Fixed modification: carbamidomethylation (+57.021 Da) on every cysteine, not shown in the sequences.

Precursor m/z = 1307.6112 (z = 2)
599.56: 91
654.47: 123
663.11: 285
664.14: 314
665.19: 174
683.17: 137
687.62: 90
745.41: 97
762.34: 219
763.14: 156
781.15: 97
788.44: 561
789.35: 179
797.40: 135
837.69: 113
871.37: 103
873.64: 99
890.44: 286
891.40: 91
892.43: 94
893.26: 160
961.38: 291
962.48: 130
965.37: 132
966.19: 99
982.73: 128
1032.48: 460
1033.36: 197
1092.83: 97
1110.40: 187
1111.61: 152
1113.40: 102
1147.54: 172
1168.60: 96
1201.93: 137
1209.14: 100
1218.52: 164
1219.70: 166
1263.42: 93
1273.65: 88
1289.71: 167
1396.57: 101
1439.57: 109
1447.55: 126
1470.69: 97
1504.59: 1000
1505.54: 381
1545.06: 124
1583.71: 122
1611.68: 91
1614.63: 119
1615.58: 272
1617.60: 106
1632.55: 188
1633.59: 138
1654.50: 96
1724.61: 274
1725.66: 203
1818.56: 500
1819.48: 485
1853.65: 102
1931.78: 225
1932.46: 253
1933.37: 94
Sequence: NPVSGEVLWQGNDADAAQVEQACR
ID confidence: firm
Competing matches: nothing close
Molecular formula: C108H168N34O40S | Calculated mass: 2613.1878 Da | Mass error: +7.7 ppm | Explained intensity: 59% | Cleavages seen: 13 of 23 | Source protein: N-succinylglutamate 5-semialdehyde dehydrogenase (astD, P76217) | Location: 21-44 | Protein's organism: Escherichia coli
Annotated peaks: 663.11 is y5, 683.17 is b7, 762.34 is y6, 890.44 is y7, 891.40 is y7 M+1, 961.38 is y8, 962.48 is y8 M+1, 965.37 is b9-NH3, 966.19 is b9-NH3 M+1, 1032.48 is y9, 1033.36 is y9 M+1, 1110.40 is b10, 1147.54 is y10, 1201.93 is y22++, 1218.52 is y11, 1263.42 is b12-H2O, 1396.57 is b13, 1447.55 is y13, 1504.59 is y14, 1505.54 is y14 M+1, 1614.63 is y15-H2O, 1615.58 is y15-NH3, 1632.55 is y15, 1633.59 is y15 M+1, 1724.61 is b17, 1725.66 is b17 M+1, 1818.56 is y16, 1819.48 is y16 M+1, 1931.78 is y17

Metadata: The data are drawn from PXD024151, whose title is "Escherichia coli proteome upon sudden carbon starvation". The sample was obtained from Escherichia coli. Sample conditions: material: cells. Enzyme used for proteolysis: trypsin. Instrument used: LTQ Orbitrap Elite. Fragmentation used: CID. Fragment tolerance: 0.5 m/z.